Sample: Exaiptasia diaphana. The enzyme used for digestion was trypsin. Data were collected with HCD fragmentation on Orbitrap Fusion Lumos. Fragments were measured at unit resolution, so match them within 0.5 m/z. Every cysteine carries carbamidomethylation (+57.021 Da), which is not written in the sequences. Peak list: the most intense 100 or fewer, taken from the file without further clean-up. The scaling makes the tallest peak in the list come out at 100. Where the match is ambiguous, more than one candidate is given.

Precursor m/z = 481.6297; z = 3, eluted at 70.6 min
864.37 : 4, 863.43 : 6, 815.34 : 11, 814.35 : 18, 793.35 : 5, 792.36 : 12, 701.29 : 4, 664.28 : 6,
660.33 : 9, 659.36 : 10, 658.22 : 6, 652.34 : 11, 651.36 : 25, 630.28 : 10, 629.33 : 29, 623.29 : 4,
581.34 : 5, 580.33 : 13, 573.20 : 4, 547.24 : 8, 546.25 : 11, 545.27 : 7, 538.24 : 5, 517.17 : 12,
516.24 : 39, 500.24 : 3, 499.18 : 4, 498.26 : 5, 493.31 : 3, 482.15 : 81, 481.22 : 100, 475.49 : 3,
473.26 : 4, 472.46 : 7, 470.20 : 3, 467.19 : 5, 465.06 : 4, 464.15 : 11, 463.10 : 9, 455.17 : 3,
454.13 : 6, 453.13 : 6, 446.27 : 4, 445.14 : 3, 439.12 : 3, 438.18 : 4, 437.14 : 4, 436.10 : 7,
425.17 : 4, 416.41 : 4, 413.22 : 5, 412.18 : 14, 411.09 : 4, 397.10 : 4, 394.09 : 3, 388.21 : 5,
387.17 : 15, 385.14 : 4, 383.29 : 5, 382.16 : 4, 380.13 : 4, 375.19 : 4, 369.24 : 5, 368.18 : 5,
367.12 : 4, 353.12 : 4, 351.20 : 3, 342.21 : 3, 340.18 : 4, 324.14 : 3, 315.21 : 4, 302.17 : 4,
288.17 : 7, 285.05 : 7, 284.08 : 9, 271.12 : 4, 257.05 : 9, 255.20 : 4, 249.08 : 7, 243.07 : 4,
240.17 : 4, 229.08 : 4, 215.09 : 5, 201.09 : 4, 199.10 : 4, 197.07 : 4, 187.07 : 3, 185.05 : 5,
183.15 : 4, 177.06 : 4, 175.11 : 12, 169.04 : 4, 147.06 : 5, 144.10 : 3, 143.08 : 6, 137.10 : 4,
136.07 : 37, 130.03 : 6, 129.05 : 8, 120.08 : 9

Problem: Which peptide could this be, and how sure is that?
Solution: KGIIPAAYLEVLR
Certainty: 99%

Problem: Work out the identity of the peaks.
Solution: 175.11 [y1], 288.17 [y2], 387.17 [y3], 516.24 [y4], 629.33 [y5], 792.36 [y6], 863.43 [y7], 412.18 [b4], 580.33 [b6], 651.36 [b7], 814.35 [b8], 369.24 [y3-H2O], 498.26 [y4-H2O], 169.04 [b2-NH3], 136.07 [imm(Y)], 388.21 [y3 isotope], 413.22 [b4 isotope], 517.17 [y4 isotope], 581.34 [b6 isotope], 630.28 [y5 isotope], 652.34 [b7 isotope], 793.35 [y6 isotope], 815.34 [b8 isotope], 864.37 [y7 isotope]

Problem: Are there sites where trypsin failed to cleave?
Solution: 1: after K1.

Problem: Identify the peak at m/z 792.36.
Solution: m/z 792.36 represents y6, namely the last 6 residues (YLEVLR), charge 1+.